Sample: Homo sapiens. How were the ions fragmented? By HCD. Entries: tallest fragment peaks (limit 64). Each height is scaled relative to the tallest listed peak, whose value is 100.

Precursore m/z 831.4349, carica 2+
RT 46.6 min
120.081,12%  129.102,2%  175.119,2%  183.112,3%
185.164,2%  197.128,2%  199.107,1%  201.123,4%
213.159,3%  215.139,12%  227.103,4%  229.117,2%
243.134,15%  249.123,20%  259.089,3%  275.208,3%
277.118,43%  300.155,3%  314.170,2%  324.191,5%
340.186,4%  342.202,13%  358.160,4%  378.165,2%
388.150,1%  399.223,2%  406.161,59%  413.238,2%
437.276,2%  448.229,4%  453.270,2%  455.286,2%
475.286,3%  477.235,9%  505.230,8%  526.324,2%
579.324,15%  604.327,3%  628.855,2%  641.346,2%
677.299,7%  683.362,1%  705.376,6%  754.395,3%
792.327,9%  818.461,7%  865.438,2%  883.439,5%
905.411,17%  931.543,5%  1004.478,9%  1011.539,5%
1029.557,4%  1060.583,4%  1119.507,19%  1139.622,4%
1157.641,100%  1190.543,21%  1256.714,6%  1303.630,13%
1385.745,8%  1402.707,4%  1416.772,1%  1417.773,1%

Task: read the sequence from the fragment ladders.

Converting the precursor at m/z 831.4349 (2+) to neutral mass gives 1660.855 Da.

Starting from water plus a proton (19.018), the y series reads from the C-terminus:
y2 275.208: +256.190 = a gap consistent with K + K
y4 475.286: +200.078 = perhaps A + E (order unknown)
y5 604.327: +129.041 = E
y6 705.376: +101.049 = T
y7 818.461: +113.085 = L/I
y8 931.543: +113.082 = L/I
y9 1060.583: +129.040 = E
y10 1157.641: +97.058 = P
y11 1256.714: +99.073 = V
y12 1385.745: +129.031 = E
From the end of the y ladder to the whole peptide (MH+): 276.12 = perhaps E + F (order unknown)

b series | from N-terminus | start H+ (1.007):
b2 277.118: +276.111 = perhaps E + F (order unknown)
b3 406.161: +129.043 = E
b4 505.230: +99.069 = V

These singly charged ions give only part of the sequence: {276.111}EVPELLTE{200.078}{256.190}. L is written for L/I.

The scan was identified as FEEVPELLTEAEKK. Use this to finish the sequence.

The gap of 276.111 is FE, calculated 276.111.
The gap of 200.078 is AE, calculated 200.080.
The gap of 256.190 is KK, calculated 256.190.
Peptide mass: 1660.856 Da (calculated).

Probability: 0.99
Identified fragments: 120.08 (imm(F)), 129.10 (y1-H2O), 197.13 (internal VP), 199.11 (internal PE-CO), 201.12 (internal EV-CO), 215.14 (internal LT), 227.10 (internal PE), 229.12 (internal EV), 243.13 (internal EL), 249.12 (a2), 275.21 (y2), 277.12 (b2), 340.19 (internal PEL), 358.16 (internal EEV), 378.17 (a3), 388.15 (b3-H2O), 406.16 (b3), 453.27 (internal PELL), 475.29 (y4), 477.24 (a4), 505.23 (b4), 579.32 (y10^2+), 604.33 (y5), 628.86 (y11^2+), 683.36 (internal PELLTE), 705.38 (y6), 818.46 (y7), 931.54 (y8), 1060.58 (y9), 1139.62 (y10-H2O), 1157.64 (y10), 1256.71 (y11), 1385.75 (y12)